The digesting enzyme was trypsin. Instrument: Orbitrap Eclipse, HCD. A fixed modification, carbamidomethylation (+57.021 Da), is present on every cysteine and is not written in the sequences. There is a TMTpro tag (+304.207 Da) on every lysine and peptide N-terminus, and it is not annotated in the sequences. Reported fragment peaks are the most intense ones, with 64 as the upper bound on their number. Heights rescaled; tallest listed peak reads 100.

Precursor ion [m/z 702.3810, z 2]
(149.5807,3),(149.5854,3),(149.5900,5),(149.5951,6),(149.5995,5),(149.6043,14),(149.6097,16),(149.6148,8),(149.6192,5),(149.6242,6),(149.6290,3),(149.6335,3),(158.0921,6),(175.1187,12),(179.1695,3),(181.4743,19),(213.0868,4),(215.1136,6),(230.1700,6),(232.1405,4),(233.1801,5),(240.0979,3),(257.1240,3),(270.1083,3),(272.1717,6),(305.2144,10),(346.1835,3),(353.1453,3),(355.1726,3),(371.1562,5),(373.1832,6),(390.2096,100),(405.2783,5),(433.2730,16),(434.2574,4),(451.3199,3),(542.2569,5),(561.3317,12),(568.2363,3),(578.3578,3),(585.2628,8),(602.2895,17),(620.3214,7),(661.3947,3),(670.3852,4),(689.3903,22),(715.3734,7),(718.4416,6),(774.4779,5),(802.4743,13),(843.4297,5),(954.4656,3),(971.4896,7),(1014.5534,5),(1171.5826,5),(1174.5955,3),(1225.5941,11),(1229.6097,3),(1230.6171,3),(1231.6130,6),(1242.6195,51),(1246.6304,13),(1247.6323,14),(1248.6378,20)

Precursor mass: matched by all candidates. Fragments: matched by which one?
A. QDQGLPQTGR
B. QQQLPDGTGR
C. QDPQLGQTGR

Candidate B. Matching b and y ions: 4 for A, 12 for B and 4 for C.

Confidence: confident, 99%
Explained peaks: {"y4+": 390.2096, "b3+": 689.3903, "y6+": 602.2895, "b1+": 433.2730, "b4+": 802.4743, "b2+": 561.3317, "y1+": 175.1187, "whole tag": 305.2144, "y6-NH3+": 585.2628, "y7+": 715.3734, "y9+": 971.4896, "y1-NH3+": 158.0921, "y2-NH3+": 215.1136, "y4-NH3+": 373.1832, "b6+": 1014.5534, "a1+": 405.2783, "internal PDGT": 371.1562, "a4+": 774.4779, "y8+": 843.4297, "internal PD": 213.0868, "y2+": 232.1405, "internal QQ": 257.1240, "a3+": 661.3947, "y9-NH3+": 954.4656, "internal PDG": 270.1083}